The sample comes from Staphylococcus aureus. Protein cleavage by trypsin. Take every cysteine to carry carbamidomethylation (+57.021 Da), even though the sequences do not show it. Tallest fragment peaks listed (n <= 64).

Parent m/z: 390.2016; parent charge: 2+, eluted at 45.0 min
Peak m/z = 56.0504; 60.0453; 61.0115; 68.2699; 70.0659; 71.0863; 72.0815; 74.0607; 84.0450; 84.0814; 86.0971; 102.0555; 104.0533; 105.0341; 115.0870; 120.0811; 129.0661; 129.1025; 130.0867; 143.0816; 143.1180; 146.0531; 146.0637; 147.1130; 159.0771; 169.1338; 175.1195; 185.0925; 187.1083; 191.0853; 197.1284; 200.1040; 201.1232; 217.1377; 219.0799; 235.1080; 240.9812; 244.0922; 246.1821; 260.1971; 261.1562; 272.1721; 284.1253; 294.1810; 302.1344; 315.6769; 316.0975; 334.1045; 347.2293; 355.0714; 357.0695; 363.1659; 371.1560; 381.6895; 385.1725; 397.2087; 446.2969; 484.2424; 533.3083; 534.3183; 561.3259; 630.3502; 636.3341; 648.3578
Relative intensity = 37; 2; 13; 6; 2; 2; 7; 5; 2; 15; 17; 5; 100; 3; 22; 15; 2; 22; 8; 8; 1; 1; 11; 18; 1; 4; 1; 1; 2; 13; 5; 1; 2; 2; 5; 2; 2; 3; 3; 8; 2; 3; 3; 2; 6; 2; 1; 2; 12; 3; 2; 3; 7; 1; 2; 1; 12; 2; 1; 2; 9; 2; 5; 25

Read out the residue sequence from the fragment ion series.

The neutral mass calculated from the precursor m/z 390.2016 and charge 2+ is 778.389 Da.

y series | from C-terminus | start H2O + H+ (19.018):
y1 147.1130: +128.0952 = K
y2 260.1971: +113.0841 = L/I
y3 347.2293: +87.0322 = S
y4 446.2969: +99.0676 = V
y5 561.3259: +115.0290 = D
y6 648.3578: +87.0319 = S
From: last y ion; to: whole peptide (MH+); difference: 131.04 = M

b-ion series, N-terminus onward, starting at 1.007 (a proton):
b2 219.0799: +218.0726 = tentatively A + M(+15.99), or M + S, order unknown
b3 334.1045: +115.0246 = D

matched_peptide = MSDVSLK; calculated_mass = 778.389 Da. The mass differences alone cannot distinguish L from I.

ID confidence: 99%
Assignments:
- immonium S, 60.0453
- immonium V, 72.0815
- immonium K-NH3, 84.0814
- immonium L/I, 86.0971
- immonium M, 104.0533
- y1-H2O, 129.1025
- y1-NH3, 130.0867
- y1, 147.1130
- VS internal, 187.1083
- a2, 191.0853
- SL internal, 201.1232
- b2, 219.0799
- y2, 260.1971
- SDV-H2O internal, 284.1253
- SDV internal, 302.1344
- y6-H2O++, 315.6769
- b3-H2O, 316.0975
- b3, 334.1045
- y3, 347.2293
- prec-NH3++, 381.6895
- y4, 446.2969
- y5, 561.3259
- y6-H2O, 630.3502
- y6, 648.3578